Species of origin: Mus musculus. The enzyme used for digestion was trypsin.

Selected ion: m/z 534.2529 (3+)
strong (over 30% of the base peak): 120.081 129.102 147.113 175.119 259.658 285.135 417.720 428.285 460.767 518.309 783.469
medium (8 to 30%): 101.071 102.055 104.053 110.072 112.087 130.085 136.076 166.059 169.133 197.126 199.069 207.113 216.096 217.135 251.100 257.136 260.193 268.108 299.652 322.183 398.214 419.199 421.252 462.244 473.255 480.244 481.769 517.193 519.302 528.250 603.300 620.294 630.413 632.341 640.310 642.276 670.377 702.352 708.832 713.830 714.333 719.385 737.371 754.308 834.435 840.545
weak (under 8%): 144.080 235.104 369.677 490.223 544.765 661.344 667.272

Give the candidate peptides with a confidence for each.
MKDYESQSNPVFR
Probability correct: 99%
Close rivals: nothing close

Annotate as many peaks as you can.
101.07 (imm. Q), 102.06 (imm. E), 104.05 (imm. M), 112.09 (imm. R-NH3), 120.08 (imm. F), 136.08 (imm. Y), 175.12 (y1), 259.66 (y4²⁺), 322.18 (y2), 421.25 (y3), 518.31 (y4), 528.25 (parent-H2O³⁺), 632.34 (y5), 667.27 (b5), 702.35 (y6-NH3), 713.83 (b12²⁺), 714.33 (b12²⁺ 13C), 719.39 (y6), 754.31 (b6)

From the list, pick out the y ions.
y1, y2, y3, y4, y5 and y6.

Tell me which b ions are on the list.
b5, b6 and b12.

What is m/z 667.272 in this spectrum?
The peak at m/z 667.272 is b5: the first 5 residues (MKDYE), charge 1+.

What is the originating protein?
Chloride channel CLIC-like protein 1 (Clcc1, Q99LI2), residues 86 to 98.